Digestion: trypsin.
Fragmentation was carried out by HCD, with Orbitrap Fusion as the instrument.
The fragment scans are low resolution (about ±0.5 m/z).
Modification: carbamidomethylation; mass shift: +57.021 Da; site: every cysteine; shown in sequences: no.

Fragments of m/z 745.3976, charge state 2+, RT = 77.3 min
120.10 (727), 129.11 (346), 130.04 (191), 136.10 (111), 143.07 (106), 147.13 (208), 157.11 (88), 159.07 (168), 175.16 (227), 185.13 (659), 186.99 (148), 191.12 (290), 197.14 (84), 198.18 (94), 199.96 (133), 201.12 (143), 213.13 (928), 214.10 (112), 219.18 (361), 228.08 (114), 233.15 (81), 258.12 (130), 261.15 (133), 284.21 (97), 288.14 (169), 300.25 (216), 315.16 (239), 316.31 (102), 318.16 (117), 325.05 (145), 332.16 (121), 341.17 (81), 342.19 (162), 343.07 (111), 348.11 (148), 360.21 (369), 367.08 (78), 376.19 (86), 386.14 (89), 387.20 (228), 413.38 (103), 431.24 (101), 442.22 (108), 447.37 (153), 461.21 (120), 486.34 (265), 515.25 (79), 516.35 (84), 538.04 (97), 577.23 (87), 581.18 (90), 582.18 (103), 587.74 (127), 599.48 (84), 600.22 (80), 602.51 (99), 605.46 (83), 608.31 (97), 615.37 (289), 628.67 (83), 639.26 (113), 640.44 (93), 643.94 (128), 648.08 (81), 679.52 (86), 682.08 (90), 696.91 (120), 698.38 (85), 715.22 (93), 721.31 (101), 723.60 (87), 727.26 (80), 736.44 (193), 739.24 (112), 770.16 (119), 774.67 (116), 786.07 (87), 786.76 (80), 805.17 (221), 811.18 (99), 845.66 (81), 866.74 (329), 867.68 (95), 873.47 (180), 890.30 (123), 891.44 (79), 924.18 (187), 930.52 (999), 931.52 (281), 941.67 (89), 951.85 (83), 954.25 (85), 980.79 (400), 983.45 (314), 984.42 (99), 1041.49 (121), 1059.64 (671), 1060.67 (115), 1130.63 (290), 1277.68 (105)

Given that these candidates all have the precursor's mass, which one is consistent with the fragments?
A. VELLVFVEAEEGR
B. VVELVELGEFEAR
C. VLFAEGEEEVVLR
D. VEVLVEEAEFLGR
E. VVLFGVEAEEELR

Pick C, VLFAEGEEEVVLR. Looking at matched b and y ions, we get 2 for A, 2 for B, 14 for C, 2 for D and 4 for E.

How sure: 0.99
Identified fragments: immonium F 120.10, y1-H2O 157.11, y1 175.16, a2 185.13, b2 213.13, y2 288.14, a3 332.16, b3-H2O 342.19, b3 360.21, y3 387.20, b4 431.24, y4 486.34, y5 615.37, y6-NH3 727.26, precursor-H2O 2+ 736.44, y7 873.47, y8 930.52, y8 M+1 931.52, y9-H2O 1041.49, y9 1059.64, y9 M+1 1060.67, y10 1130.63, y11 1277.68